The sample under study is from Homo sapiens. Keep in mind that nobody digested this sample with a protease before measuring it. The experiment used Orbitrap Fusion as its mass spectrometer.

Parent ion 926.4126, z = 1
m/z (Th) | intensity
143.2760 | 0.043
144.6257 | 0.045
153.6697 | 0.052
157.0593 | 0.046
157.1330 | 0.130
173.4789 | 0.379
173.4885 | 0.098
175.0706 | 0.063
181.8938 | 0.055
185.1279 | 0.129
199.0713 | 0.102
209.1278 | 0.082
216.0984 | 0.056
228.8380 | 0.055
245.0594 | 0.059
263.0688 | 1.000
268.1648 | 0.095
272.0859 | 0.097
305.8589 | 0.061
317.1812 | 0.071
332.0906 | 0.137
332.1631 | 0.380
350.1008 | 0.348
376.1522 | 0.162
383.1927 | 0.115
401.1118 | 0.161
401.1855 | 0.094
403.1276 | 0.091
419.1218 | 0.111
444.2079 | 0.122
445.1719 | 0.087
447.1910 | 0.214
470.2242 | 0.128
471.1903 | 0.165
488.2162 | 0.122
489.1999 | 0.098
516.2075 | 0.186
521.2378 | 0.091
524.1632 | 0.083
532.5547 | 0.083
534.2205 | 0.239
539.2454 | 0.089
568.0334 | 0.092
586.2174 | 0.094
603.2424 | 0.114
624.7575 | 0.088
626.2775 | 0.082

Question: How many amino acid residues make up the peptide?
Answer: Number of residues: 9.

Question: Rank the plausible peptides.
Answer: ALM(+15.99)DSSSSL (confidence 98%)

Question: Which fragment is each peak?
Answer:
157.1330  a2
185.1279  b2
268.1648  b3-CH4SO
332.0906  int. M(+15.99)DS-H2O
332.1631  b3
350.1008  int. M(+15.99)DS
376.1522  int. LM(+15.99)D
383.1927  b4-CH4SO
447.1910  b4
470.2242  b5-CH4SO
516.2075  b5-H2O
534.2205  b5
603.2424  b6-H2O

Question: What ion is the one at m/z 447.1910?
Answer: Peak m/z 447.1910 -> b4: the first 4 residues (ALMD), charge 1+.

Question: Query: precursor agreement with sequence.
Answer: Since the calculated m/z is 926.4135, the error works out to -1.0 ppm.